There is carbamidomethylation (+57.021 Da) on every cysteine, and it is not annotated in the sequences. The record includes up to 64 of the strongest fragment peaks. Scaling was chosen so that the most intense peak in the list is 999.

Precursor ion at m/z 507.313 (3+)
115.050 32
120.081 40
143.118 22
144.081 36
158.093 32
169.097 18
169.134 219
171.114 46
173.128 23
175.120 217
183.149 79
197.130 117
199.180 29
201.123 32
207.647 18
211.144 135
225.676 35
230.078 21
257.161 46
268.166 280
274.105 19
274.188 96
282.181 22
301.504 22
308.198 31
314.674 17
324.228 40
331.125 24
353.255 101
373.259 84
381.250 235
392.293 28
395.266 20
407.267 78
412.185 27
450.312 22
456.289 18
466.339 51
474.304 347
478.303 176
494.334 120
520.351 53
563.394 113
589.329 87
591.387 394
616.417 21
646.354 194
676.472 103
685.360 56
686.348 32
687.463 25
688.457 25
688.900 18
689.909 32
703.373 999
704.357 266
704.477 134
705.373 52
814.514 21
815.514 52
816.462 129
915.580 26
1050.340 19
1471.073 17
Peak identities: 175.120 y1, 274.188 y2, 373.259 y3, 474.304 y4, 589.329 y5, 646.354 y6, 703.373 y7, 816.462 y8, 211.144 b2, 324.228 b3, 520.351 b5, 591.387 b6, 704.477 b7, 158.093 y1-17, 257.161 y2-17, 456.289 y4-18, 314.674 y6-18^2, 685.360 y7-18, 686.348 y7-17, 183.149 a2, 563.394 a6, 676.472 a7, 115.050 internal-GG, 143.118 internal-VA-28, 169.134 internal-PV-28, 171.114 internal-VA, 173.128 internal-TV-28, 197.130 internal-PV, 201.123 internal-TV, 230.078 internal-GGD, 268.166 internal-PVA, 274.105 internal-GDT, 308.198 internal-PLP, 331.125 internal-GGDT, 381.250 internal-LPVA, 407.267 internal-PLPV, 478.303 internal-PLPVA, 494.334 internal-PVALI
Interpretation: LPLPVALIGGDTVVR [firm, 99%]
PTMs: none
Molecular formula: C70H122N18O19
Calculated monoisotopic mass: 1518.9134 Da
Intensity explained: 82%
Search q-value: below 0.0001

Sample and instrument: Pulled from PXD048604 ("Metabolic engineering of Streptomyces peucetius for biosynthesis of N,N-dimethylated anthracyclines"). The sample comes from Streptomyces peucetius subsp. caesius. Enzymatic digestion was performed using trypsin. Instrument: Q Exactive HF; fragmentation: HCD.